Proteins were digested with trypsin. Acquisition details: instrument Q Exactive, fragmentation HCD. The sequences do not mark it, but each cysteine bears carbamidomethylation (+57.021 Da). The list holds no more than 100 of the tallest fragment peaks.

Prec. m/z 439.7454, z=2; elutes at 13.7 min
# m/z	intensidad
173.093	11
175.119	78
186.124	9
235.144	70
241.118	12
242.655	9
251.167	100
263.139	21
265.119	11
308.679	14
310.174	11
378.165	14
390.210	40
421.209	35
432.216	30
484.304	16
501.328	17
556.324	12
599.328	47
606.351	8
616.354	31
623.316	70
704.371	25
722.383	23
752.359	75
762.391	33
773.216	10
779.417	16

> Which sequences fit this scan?
1) VYDAVRR (0.95)

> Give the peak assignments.
251.17 y(4)^2, 175.12 y(1), 235.14 a(2), 599.33 y(5)-NH3, 390.21 y(6)^2, 762.39 y(6)-NH3, 616.35 y(5), 704.37 b(6), 263.14 b(2), 501.33 y(4), 484.30 y(4)-NH3, 779.42 y(6), 308.68 y(5)^2, 378.17 b(3), 242.66 y(4)-NH3^2

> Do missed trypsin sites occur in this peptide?
The peptide has 1, after R6.